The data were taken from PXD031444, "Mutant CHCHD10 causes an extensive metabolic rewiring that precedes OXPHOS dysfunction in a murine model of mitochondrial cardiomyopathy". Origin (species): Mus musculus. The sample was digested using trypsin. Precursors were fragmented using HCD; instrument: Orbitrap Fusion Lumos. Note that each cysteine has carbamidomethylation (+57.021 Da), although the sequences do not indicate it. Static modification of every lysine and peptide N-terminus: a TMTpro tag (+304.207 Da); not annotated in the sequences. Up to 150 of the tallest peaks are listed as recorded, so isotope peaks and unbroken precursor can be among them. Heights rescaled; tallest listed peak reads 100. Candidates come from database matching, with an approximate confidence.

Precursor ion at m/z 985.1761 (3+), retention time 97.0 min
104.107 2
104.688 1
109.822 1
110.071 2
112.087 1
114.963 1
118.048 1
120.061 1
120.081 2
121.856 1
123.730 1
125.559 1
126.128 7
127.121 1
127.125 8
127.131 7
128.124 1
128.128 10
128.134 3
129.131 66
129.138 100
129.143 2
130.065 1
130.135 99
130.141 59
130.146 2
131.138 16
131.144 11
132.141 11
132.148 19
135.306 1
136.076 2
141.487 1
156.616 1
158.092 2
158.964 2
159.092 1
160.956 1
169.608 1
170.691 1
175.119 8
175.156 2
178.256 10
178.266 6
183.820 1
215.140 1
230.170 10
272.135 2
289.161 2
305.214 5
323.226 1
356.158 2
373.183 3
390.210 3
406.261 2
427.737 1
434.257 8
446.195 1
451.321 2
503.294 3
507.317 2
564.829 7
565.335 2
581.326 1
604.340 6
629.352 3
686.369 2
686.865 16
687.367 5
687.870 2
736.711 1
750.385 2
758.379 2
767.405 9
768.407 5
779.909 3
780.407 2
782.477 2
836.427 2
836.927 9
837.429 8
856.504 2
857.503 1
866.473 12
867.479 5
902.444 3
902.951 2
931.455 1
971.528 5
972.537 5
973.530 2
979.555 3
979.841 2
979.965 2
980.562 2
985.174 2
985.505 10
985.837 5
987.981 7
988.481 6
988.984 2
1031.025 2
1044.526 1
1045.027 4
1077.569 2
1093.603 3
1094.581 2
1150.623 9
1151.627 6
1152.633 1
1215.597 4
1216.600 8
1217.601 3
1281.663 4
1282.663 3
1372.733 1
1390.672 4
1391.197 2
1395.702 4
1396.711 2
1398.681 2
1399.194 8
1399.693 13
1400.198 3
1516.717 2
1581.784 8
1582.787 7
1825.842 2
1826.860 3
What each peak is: [(112.09, "imm R-NH3"), (120.08, "imm F"), (126.13, "reporter"), (127.12, "reporter"), (127.13, "reporter"), (127.13, "reporter"), (128.12, "reporter"), (128.13, "reporter"), (128.13, "reporter"), (129.13, "reporter"), (129.14, "reporter"), (129.14, "reporter"), (130.14, "reporter"), (130.14, "reporter"), (130.15, "reporter"), (131.14, "reporter"), (131.14, "reporter"), (132.14, "reporter"), (132.15, "reporter"), (136.08, "imm Y"), (158.09, "y1-NH3"), (159.09, "imm W"), (175.12, "y1"), (215.14, "TL internal"), (272.14, "y2-NH3"), (289.16, "y2"), (305.21, "intact tag"), (373.18, "y3-NH3"), (390.21, "y3"), (406.26, "a1"), (434.26, "b1"), (503.29, "y4"), (507.32, "b3++"), (564.83, "b4++"), (565.34, "b4++ isotope"), (581.33, "b2"), (604.34, "y5"), (629.35, "b5++"), (686.87, "b6++"), (687.37, "b6++ isotope"), (687.87, "b6++ 2nd isotope"), (750.39, "y6-NH3"), (767.41, "y6"), (768.41, "y6 isotope"), (779.91, "b7++"), (780.41, "b7++ isotope"), (836.93, "b8++"), (837.43, "b8++ isotope"), (866.47, "y7"), (867.48, "y7 isotope"), (902.44, "b9++"), (902.95, "b9++ isotope"), (979.56, "y8"), (980.56, "y8 isotope"), (985.17, "parent+++"), (987.98, "b11++"), (988.48, "b11++ isotope"), (988.98, "b11++ 2nd isotope"), (1044.53, "b12++"), (1093.60, "y9"), (1150.62, "y10"), (1151.63, "y10 isotope"), (1152.63, "y10 2nd isotope"), (1281.66, "y11"), (1282.66, "y11 isotope"), (1372.73, "b6"), (1395.70, "y12"), (1396.71, "y12 isotope"), (1581.78, "y13"), (1582.79, "y13 isotope"), (1825.84, "y15"), (1826.86, "y15 isotope")]
Likeliest peptide: EFKDEDWNMGNIVYTLTNR
Probability correct: 99%
Also possible: n/a
Bonds covered: 18 of 18; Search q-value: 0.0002; Neutral mass: 2952.506 Da; Stretches of unproven order: none